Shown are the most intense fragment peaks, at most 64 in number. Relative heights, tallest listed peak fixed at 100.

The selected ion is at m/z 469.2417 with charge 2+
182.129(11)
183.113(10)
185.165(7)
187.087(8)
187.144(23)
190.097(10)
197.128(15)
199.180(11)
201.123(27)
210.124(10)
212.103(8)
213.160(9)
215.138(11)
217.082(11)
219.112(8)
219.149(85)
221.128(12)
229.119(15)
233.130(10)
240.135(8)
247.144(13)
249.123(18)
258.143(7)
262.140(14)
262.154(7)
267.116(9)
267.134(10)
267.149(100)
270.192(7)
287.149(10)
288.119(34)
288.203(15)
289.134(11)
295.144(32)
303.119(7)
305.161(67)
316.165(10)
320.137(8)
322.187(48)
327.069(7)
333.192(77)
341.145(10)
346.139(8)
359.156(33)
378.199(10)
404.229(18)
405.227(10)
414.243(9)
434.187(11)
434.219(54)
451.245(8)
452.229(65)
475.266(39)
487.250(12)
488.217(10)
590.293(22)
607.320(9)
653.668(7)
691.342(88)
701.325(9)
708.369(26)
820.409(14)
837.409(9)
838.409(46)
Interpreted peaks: 333.192 [y2] | 404.229 [y3] | 475.266 [y4] | 590.293 [y5] | 691.342 [y6] | 838.409 [y7] | 247.144 [b2] | 316.165 [y2-NH3] | 219.149 [a2] | 288.119 [int(TDA)] | 359.156 [int(TDAA)]
Candidate peptides:
- VFTDAAWK, probability 99%
PTMs: none
Calculated mass: 936.4705 Da
Source protein: Glycosyltransferase (CT0344, Q8KFI2)
Location: 412-419
Organism: Chlorobaculum tepidum
Precursor neutral mass: 936.469 Da
Residues the ladder does not order: W7-K8

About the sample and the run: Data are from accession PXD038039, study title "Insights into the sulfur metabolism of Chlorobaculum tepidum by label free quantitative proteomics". The material is from Chlorobaculum tepidum TLS. Digestion protease: trypsin. The data were collected using HCD fragmentation.